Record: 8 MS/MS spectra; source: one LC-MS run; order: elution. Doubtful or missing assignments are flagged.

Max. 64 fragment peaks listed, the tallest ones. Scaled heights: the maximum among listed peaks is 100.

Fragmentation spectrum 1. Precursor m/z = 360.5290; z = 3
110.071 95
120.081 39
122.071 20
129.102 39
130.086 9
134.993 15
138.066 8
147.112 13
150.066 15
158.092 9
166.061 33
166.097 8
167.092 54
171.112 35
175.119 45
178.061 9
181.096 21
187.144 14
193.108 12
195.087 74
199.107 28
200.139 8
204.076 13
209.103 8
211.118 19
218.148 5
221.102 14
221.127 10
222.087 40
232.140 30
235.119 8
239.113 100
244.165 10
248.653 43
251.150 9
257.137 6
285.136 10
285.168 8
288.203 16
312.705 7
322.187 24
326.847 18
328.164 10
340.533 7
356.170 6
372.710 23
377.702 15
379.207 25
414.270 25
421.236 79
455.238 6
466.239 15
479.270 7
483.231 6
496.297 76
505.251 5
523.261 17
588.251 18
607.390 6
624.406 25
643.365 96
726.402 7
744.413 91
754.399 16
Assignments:
imm(H)	110.071
imm(F)	120.081
y1-NH3	158.092
internal PT-CO	171.112
y1	175.119
internal PT-H2O	181.096
internal PT	199.107
internal HA	209.103
a2	211.118
b2-H2O	221.102
internal HP	235.119
b2	239.113
y4 2+	248.653
internal FH-CO	257.137
internal FH	285.136
y2	288.203
y5 2+	322.187
y8 3+	326.847
internal FHA	356.170
y6 2+	372.710
y7 2+	421.236
y4-NH3	479.270
internal HPTF	483.231
y4	496.297
y5	643.365
y6-H2O	726.402
y6	744.413
Best match: THPTFHALR (firm, 99%)
Precursor mass error: -1.9 ppm

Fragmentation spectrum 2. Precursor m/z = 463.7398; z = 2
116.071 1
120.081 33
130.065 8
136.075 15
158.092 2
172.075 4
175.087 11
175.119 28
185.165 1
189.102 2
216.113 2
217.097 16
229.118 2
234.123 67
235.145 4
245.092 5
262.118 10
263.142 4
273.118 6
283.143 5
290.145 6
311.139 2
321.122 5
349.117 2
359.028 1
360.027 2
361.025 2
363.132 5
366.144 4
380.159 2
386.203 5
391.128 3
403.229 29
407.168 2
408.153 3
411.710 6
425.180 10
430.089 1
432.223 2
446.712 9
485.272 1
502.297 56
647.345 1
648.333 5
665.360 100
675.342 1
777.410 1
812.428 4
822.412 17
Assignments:
imm(F)	120.081
imm(Y)	136.075
y1-NH3	158.092
y1	175.119
internal ID	229.118
a2	234.123
b2-NH3	245.092
b2	262.118
y2-NH3	273.118
internal FY-CO	283.143
y2	290.145
internal FY	311.139
y3-NH3	386.203
y3	403.229
b3-H2O	407.168
b3-NH3	408.153
b3	425.180
y4-NH3	485.272
y4	502.297
y5-H2O	647.345
y5-NH3	648.333
y5	665.360
y6	812.428
Best match: NFYVIDR (firm, 99%)
Precursor mass error: -0.8 ppm

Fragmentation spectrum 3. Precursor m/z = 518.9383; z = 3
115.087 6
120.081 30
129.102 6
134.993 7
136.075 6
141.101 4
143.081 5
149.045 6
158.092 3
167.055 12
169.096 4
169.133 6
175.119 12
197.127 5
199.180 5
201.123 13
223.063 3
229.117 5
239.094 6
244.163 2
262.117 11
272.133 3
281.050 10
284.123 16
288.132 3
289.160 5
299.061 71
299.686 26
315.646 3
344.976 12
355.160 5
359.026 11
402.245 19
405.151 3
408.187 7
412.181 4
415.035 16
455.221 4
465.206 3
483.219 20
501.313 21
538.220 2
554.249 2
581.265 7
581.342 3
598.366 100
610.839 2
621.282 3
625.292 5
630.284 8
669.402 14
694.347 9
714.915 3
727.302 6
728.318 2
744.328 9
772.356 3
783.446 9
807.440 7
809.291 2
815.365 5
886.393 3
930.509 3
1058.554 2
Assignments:
a2	115.087
imm(F)	120.081
internal AP-CO	141.101
b2	143.081
y1-NH3	158.092
internal AP	169.096
internal PV-CO	169.133
y1	175.119
internal PV	197.127
internal FN	262.117
y2-NH3	272.133
internal PAD	284.123
y2	289.160
y5 2+	299.686
internal APAD	355.160
y3	402.245
b5-H2O	408.187
internal PADAG	412.181
internal PADAGA	483.219
y4	501.313
b7	554.249
y5-NH3	581.342
y5	598.366
b8	625.292
y6	669.402
b9	772.356
y7	783.446
b10	886.393
y8	930.509
Best match: AAPADAGAFNAPVINR (firm, 98%)
Precursor mass error: -1.3 ppm

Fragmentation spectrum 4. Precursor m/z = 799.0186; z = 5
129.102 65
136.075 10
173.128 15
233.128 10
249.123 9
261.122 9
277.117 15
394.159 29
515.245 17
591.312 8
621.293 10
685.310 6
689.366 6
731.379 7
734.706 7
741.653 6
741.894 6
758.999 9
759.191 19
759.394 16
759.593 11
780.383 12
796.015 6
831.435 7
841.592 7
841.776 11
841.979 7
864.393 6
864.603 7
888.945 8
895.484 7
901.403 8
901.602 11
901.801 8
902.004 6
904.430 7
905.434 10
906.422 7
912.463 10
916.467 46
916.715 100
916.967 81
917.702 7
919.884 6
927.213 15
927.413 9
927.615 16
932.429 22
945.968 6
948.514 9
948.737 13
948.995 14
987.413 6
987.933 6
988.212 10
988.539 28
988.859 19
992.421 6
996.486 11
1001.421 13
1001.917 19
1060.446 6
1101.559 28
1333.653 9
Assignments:
y1-H2O	129.102
imm(Y)	136.075
a2	173.128
y11 2+	515.245
y7	591.312
y23 3+	734.706
y37 5+	758.999
b15 2+	831.435
y19 2+	888.945
b16 2+	895.484
y10	932.429
y20 2+	945.968
y21 2+	996.486
y23 2+	1101.559
Best match: SIKPFYRPLGSVNSDKPLTNPRPPSVGGPPEDSGASAAK (tentative, 60%)

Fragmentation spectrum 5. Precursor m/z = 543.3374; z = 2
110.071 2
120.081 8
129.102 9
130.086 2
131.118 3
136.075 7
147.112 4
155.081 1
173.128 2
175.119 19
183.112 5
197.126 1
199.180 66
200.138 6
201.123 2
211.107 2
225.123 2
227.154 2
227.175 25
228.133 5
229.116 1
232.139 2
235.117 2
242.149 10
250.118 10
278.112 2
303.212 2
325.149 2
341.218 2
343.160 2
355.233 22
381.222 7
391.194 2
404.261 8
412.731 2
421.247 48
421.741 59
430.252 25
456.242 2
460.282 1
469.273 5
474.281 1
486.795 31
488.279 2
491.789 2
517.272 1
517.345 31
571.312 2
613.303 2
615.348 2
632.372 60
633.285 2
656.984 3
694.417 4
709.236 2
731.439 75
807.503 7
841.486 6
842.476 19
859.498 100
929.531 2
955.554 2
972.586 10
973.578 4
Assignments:
y1	175.119
a2	199.180
internal QV-CO	200.138
internal DL-CO	201.123
b2	227.175
internal QV	228.133
internal DL	229.116
internal LQ	242.149
y2	303.212
internal LQV	341.218
internal QVD	343.160
b3	355.233
y3	404.261
y7-H2O 2+	421.247
y7-NH3 2+	421.741
y7 2+	430.252
internal LQVD	456.242
y8 2+	486.795
y4	517.345
y5-NH3	615.348
y5	632.372
y6	731.439
y7-H2O	841.486
y7-NH3	842.476
y7	859.498
y8-NH3	955.554
y8	972.586
Best match: LLQVDLTKR (firm, 99%)
Precursor mass error: -0.2 ppm

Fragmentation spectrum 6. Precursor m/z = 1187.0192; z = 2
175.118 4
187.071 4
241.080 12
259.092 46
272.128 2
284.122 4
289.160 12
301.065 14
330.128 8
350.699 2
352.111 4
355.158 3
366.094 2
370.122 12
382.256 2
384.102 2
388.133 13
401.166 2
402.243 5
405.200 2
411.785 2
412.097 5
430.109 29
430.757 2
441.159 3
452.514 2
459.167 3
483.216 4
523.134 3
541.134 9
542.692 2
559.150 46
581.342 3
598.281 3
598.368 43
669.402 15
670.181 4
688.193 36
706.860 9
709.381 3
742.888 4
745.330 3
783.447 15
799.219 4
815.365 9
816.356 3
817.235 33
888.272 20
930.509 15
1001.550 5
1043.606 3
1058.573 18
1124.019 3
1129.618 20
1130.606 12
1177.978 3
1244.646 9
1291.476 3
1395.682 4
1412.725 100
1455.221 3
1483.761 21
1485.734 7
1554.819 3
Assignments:
y1	175.118
internal GE	187.071
internal EE-H2O	241.080
internal EE	259.092
internal PAD	284.122
y2	289.160
internal EEA	330.128
internal APAD	355.158
internal EEE-H2O	370.122
internal EEE	388.133
internal EEAA	401.166
y3	402.243
internal PADAGA	483.216
y5-NH3	581.342
y5	598.368
y6	669.402
y14 2+	706.860
y7	783.447
y8	930.509
y9	1001.550
y10	1058.573
y11	1129.618
y12	1244.646
y14-NH3	1395.682
y14	1412.725
y15	1483.761
y16	1554.819
Best match: EDGEEEEAAPADAGAFNAPVINR isolated at M+1 (good, 90%)

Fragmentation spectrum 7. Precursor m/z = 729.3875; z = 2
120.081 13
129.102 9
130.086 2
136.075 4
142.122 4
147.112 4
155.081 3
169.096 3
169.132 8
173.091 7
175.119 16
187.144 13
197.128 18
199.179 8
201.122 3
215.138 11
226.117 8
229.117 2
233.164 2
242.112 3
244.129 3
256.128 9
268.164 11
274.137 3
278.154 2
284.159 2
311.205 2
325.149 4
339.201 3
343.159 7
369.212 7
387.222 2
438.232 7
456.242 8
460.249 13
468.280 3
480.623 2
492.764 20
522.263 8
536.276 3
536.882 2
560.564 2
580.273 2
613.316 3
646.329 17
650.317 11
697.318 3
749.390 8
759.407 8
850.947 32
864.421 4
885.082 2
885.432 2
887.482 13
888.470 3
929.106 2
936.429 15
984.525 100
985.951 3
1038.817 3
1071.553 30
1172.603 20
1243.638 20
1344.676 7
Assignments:
internal PG	155.081
internal TA	173.091
y1	175.119
a2	187.144
b2-H2O	197.128
internal LD-CO	201.122
b2	215.138
internal PGA	226.117
internal LD	229.117
internal SPG	242.112
internal TAT-H2O	256.128
b3-H2O	268.164
internal TAT	274.137
internal PGAL	339.201
internal TSPG	343.159
b4-H2O	369.212
b4	387.222
b5-H2O	456.242
y4	460.249
y9 2+	492.764
y10 2+	536.276
y12-H2O 2+	613.316
y5	646.329
y6	759.407
y8	887.482
y9	984.525
y10	1071.553
y11	1172.603
y12	1243.638
y13	1344.676
Best match: ITATSPGALWGLDR (firm, 99%)
Precursor mass error: -4.8 ppm

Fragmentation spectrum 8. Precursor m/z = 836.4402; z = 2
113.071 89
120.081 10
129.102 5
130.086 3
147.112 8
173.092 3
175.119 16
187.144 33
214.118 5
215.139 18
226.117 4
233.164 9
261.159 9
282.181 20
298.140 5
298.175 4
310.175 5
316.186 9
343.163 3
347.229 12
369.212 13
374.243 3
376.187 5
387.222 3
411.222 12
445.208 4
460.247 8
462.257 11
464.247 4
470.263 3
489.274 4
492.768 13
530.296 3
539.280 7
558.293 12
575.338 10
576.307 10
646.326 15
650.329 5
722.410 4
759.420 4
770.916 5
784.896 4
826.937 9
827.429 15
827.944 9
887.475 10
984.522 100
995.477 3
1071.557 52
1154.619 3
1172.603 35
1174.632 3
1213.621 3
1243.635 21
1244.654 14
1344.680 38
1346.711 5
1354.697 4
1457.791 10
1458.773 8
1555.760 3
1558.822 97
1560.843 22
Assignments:
internal TA	173.092
y1	175.119
internal TI-CO	187.144
internal TI	215.139
internal PGA	226.117
internal TIT-H2O	298.175
b3-H2O	310.175
internal TIT	316.186
internal TSPG	343.163
internal TITA	387.222
b4-H2O	411.222
y4	460.247
y9 2+	492.768
y5	646.326
y6	759.420
y15-H2O 2+	770.916
precursor-H2O 2+	827.429
y8	887.475
y9	984.522
y10	1071.557
y11	1172.603
y12	1243.635
y13	1344.680
y14	1457.791
y15	1558.822
Best match: [Acetyl]-ATITATSPGALWGLDR (firm, 99%)
Precursor mass error: +1.8 ppm

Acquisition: Species sampled: Homo sapiens. The experiment used HCD for fragmentation.